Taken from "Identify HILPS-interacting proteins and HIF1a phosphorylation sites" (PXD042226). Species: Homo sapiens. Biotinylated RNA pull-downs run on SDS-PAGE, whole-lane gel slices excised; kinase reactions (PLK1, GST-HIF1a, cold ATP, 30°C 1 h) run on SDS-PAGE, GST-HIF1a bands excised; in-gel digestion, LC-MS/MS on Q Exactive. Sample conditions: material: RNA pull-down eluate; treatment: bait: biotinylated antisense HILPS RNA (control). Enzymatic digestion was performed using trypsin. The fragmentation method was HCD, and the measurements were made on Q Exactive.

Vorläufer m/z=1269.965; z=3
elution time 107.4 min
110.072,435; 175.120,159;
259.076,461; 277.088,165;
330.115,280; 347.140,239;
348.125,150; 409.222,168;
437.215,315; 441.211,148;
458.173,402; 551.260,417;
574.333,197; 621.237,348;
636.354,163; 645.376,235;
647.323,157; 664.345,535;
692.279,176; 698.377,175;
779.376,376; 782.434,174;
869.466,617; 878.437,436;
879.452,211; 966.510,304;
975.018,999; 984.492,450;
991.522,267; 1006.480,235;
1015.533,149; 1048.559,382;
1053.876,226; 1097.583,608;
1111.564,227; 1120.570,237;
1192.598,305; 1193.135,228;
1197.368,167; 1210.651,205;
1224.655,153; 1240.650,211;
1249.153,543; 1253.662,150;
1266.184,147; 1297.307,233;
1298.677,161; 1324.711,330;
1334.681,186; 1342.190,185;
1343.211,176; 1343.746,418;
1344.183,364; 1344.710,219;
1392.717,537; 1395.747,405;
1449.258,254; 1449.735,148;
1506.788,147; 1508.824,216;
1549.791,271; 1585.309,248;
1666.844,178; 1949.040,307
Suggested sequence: EM[Oxidation]AQYASNITSVLC[Carbamidomethyl]QFPSQQIANILDSHAATLNR
Estimated confidence: firm, 99%
Modified residues: oxidation on M2 and carbamidomethylation on C14
Calculated monoisotopic mass: 3806.8356 Da
Residues whose order the peaks leave open: E1-M2, S7-N8, C14-Q15, P17-Q20, A30-N33
Peaks accounted for: 175.12 y1 | 574.33 y5 | 645.38 y6 | 782.43 y7 | 869.47 y8 | 984.49 y9 | 1097.58 y10 | 1210.65 y11 | 1324.71 y12 | 1395.75 y13 | 698.38 y13++ | 1508.82 y14 | 1949.04 y18 | 975.02 y18++ | 1048.56 y19++ | 1192.60 y21++ | 1249.15 y22++ | 1298.68 y23++ | 1342.19 y24++ | 1392.72 y25++ | 1449.26 y26++ | 1549.79 y28++ | 1585.31 y29++ | 1666.84 y30++ | 277.09 b2 | 348.13 b3 | 966.51 y18-NH3++ | 1240.65 y22-NH3++ | 259.08 b2-H2O | 330.12 b3-H2O | 458.17 b4-H2O | 621.24 b5-H2O | 692.28 b6-H2O | 347.14 internal M[Oxidation]AQ | 441.21 internal PSQQ | 110.07 immonium H